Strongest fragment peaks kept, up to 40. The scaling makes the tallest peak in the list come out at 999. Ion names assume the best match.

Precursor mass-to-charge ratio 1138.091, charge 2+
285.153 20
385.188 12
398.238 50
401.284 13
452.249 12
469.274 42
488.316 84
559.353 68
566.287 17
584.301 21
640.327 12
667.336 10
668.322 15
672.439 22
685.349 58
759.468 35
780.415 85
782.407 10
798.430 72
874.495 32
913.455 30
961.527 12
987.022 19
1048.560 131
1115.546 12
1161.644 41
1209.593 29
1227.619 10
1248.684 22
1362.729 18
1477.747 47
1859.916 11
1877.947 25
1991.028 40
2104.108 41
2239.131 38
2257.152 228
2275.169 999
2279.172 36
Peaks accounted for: y3 at 401.28, y4 at 488.32, y5 at 559.35, y6 at 672.44, y7 at 759.47, y8 at 874.50, y9 at 961.53, y10 at 1048.56, y11 at 1161.64, y12 at 1248.68, y13 at 1362.73, y14 at 1477.75, y18 at 1877.95, y19 at 1991.03, y20 at 2104.11, b3 at 285.15, b4 at 398.24, b5 at 469.27, b6 at 584.30, b7 at 685.35, b8 at 798.43, b9 at 913.46, b12 at 1227.62, y18-H2O at 1859.92, y19-H2O++ at 987.02, b5-NH3 at 452.25, b6-H2O at 566.29, b7-H2O at 667.34, b7-NH3 at 668.32, b8-H2O at 780.42, b12-H2O at 1209.59, prec at 2275.17
Proposed peptide: GNLLADTIDNSISSDSLASLIR
Reliability: almost certain, 99%
Not ruled out: -
Elemental formula: C95H163N27O37
Calculated monoisotopic mass: 2274.1703 Da
Backbone bonds with an ion: 18 of 21
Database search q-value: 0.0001
Source protein: Venom factor isoform X1 (LOC106592053, A0ABM3DZ83)
Residues: 1086-1107
Neutral mass: 2274.167 Da
Residues whose order the peaks leave open: G1-N2, L20-R22

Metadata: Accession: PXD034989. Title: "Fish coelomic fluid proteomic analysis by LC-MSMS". Digest: trypsin. Data were collected on timsTOF Pro.